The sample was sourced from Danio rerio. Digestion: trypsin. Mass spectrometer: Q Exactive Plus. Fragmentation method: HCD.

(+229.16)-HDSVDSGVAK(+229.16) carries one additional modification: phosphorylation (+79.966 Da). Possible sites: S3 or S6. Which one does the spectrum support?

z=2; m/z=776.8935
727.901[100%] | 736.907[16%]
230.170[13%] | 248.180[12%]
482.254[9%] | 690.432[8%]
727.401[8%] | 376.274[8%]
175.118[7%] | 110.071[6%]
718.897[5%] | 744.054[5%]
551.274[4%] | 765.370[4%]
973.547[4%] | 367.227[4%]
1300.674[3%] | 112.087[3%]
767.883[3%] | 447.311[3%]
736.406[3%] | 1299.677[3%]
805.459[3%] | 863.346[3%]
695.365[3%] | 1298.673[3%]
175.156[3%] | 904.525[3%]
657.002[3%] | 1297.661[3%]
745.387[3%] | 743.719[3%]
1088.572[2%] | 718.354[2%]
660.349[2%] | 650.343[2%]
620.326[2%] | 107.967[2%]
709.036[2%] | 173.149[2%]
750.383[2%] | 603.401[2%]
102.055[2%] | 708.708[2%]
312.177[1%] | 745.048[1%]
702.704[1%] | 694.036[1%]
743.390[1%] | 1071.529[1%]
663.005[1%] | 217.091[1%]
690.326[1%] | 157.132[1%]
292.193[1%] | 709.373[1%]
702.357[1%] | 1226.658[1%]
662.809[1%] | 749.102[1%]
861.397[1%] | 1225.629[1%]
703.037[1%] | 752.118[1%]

The modified residue is S3: (+229.16)-HDS(+79.97)VDSGVAK(+229.16). On the basis of y5+ at 690.432, y6+ at 805.459 and b5+ at 863.346, the site that fits is S3, not S6.

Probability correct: 99%
Explained peaks: {"110.07": "imm. H", "230.17": "intact tag", "367.23": "b1+", "376.27": "y1+", "447.31": "y2+", "482.25": "b2+", "551.27": "b3-H3PO4+", "603.40": "y4+", "650.34": "b4-H3PO4+", "690.43": "y5+", "727.90": "p-H3PO4++", "765.37": "b5-H3PO4+", "767.88": "p-H2O++", "805.46": "y6+", "863.35": "b5+", "904.53": "y7+", "973.55": "y8-H3PO4+", "1071.53": "y8+", "1088.57": "y9-H3PO4+"}